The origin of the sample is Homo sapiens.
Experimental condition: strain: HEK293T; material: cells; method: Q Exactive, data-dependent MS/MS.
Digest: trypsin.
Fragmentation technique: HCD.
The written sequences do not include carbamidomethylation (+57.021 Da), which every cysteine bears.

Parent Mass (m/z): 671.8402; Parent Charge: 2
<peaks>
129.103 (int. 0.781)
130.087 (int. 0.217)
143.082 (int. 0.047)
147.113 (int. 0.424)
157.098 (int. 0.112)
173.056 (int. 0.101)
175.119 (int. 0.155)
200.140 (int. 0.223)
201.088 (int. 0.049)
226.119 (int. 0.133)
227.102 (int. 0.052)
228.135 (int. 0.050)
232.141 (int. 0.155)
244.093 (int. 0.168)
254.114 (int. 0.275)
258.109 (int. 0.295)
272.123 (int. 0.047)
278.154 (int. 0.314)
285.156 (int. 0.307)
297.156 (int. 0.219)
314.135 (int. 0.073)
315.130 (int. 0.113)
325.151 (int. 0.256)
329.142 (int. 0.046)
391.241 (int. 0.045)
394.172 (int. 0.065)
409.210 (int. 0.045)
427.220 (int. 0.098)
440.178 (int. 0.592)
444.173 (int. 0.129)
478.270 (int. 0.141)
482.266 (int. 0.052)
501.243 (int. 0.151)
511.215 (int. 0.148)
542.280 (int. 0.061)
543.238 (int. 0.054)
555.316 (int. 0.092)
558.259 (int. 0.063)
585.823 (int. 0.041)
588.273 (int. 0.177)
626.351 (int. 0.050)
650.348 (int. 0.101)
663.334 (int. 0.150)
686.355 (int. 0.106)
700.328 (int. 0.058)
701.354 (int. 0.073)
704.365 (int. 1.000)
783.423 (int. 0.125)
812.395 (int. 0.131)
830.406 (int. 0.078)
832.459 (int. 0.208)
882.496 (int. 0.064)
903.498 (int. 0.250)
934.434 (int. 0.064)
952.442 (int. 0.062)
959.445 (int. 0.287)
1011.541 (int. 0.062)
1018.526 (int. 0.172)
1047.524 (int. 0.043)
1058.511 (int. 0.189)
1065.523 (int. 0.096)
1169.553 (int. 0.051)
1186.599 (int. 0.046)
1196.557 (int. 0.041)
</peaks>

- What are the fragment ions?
  - 129.103: y1-H2O+
- 130.087: y1-NH3+
- 143.082: internal AA
- 147.113: y1+
- 200.140: internal AK
- 226.119: a3+
- 227.102: internal PE
- 254.114: b3+
- 258.109: internal AAD
- 278.154: y2+
- 297.156: a4+
- 314.135: internal PES
- 325.151: b4+
- 391.241: y3+
- 427.220: internal PESL
- 440.178: b5+
- 478.270: y4+
- 511.215: b6+
- 558.259: internal PESLM
- 686.355: y6-H2O+
- 704.365: y6+
- 832.459: y7+
- 903.498: y8+
- 934.434: b10-H2O+
- 952.442: b10+
- 1018.526: y9+
- 1065.523: b11+
- 1196.557: b12+

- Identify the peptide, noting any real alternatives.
  * (pyro)-QAAADAKPESLMK, very high, 99%

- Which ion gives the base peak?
  Ion: y6+. m/z: 704.365. Corresponds to the last 6 residues (PESLMK), charge 1+.

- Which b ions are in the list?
  b3, b4, b5, b6, b10, b11 and b12.

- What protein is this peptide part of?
  Intraflagellar transport protein 81 homolog (IFT81, Q8WYA0), residues 252 to 264.

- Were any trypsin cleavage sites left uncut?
  No, none.